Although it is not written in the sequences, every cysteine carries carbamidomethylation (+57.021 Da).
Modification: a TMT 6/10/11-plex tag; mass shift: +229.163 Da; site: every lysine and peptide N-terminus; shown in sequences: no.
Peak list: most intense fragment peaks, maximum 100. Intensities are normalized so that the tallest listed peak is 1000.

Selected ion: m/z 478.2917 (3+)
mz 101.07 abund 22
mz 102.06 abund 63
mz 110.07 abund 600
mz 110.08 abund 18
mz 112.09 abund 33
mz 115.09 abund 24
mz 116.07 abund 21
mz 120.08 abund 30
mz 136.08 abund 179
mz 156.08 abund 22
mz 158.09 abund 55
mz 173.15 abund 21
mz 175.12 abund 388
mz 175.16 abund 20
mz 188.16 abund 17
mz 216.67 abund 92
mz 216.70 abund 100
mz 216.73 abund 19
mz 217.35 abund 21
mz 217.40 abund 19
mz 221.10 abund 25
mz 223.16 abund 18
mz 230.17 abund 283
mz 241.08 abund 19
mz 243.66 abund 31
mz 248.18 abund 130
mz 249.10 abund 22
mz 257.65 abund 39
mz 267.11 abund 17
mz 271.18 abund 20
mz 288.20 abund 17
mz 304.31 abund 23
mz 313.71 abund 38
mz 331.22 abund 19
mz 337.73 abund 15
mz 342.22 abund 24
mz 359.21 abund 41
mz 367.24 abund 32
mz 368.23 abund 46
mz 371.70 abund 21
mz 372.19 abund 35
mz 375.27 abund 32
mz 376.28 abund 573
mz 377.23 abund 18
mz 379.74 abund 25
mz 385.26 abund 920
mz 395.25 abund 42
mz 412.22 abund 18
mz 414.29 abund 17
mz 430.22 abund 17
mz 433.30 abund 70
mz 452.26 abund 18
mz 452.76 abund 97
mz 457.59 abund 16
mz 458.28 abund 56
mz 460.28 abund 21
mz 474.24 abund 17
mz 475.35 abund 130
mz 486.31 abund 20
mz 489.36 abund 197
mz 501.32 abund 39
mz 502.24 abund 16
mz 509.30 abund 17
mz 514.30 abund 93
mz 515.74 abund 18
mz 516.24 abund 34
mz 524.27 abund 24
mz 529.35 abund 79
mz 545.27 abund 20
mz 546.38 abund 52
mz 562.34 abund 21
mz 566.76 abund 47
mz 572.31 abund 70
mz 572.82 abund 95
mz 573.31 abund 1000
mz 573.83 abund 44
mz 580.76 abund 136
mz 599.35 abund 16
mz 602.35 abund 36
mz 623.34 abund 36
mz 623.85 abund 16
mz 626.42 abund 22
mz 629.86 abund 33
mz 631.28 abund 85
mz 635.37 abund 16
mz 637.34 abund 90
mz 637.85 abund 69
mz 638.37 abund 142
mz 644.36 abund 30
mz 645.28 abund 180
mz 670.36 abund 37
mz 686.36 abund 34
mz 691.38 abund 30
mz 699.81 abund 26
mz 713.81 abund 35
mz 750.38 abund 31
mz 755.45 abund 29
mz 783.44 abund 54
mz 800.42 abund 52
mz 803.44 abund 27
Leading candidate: SKDDLQLR
Est. probability: 0.90
Modifications: only the fixed ones
Formula: C56[13C]8H111N15[15N]2O19
Matched intensity: 14%
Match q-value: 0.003
Protein: Sodium channel and clathrin linker 1 (Sclt1, Q8CJ99)
Species: Rattus norvegicus
Residues the ladder does not order: S1-K2
Fragment ions:
* 101.07 = imm(Q)
* 112.09 = imm(R-NH3)
* 158.09 = y1-NH3
* 175.12 = y1
* 230.17 = intact tag
* 271.18 = y2-NH3
* 288.20 = y2
* 337.73 = b2^2
* 395.25 = b3^2
* 452.76 = b4^2
* 509.30 = b5^2
* 529.35 = y4
* 629.86 = b7^2
* 644.36 = y5

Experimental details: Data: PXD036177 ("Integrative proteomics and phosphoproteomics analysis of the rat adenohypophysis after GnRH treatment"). Species sampled: Rattus norvegicus. The sample: material: adenohypophysis; multiplexed conditions: negative control and GnRH (gonadorelin) treated. Enzyme: trypsin. MS/MS on Q Exactive HF, fragmentation by HCD.